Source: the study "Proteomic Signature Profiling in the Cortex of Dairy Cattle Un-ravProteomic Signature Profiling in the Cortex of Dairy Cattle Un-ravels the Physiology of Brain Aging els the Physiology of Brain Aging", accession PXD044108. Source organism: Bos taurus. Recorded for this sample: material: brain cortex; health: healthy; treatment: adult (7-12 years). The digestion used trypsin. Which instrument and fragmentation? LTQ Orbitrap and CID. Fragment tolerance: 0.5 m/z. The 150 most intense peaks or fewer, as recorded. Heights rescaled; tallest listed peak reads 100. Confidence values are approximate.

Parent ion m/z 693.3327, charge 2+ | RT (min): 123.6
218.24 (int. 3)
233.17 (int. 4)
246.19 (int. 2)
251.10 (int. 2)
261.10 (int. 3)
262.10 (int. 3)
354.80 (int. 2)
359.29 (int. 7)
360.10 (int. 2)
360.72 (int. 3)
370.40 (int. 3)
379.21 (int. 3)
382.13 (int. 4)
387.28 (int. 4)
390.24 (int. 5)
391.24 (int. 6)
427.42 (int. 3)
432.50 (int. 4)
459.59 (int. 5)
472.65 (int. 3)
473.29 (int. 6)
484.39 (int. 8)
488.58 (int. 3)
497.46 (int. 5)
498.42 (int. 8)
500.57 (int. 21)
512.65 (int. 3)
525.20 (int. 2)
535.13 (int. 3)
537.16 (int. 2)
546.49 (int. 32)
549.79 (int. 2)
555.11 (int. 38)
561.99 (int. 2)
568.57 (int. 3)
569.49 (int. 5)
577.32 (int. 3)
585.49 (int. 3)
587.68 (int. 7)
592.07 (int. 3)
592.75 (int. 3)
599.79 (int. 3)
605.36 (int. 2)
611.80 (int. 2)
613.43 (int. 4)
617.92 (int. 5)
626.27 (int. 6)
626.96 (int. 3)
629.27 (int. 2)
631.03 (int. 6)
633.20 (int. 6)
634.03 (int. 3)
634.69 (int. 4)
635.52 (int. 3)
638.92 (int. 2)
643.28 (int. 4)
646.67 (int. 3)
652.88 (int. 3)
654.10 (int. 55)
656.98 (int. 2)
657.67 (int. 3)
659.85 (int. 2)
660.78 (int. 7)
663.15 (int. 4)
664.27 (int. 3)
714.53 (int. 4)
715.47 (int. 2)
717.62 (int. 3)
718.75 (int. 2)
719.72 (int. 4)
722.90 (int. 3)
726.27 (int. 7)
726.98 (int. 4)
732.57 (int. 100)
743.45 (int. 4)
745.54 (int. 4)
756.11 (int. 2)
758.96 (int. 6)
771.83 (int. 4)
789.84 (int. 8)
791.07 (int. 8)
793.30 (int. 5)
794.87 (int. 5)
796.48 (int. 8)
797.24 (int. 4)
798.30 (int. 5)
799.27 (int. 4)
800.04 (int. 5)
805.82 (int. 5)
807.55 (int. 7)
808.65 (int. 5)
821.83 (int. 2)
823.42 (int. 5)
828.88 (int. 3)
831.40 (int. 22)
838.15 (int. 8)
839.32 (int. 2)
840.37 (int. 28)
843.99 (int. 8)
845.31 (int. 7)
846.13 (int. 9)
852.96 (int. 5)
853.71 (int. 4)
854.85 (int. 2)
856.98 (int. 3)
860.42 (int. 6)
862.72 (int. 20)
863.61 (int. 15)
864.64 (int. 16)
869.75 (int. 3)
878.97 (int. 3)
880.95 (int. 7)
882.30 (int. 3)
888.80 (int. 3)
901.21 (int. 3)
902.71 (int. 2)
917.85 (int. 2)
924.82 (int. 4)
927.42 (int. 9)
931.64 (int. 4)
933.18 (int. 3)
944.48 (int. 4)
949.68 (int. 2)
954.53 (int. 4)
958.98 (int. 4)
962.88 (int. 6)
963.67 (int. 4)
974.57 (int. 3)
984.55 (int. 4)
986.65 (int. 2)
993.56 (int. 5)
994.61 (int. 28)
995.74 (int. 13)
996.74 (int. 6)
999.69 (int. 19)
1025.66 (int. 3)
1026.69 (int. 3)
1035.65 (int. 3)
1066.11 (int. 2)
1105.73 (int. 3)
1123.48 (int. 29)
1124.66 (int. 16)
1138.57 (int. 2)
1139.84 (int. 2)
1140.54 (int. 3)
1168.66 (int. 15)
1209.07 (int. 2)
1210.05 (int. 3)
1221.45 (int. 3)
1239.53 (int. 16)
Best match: GTSDHEYHRGVK
Conf.: toss-up
Next best: none
Peak identities:
* 218.24 = a3
* 498.42 = b5
* 927.42 = b8
* 1025.66 = y8
* 1123.48 = b10-NH3 or y9-NH3
* 1239.53 = b11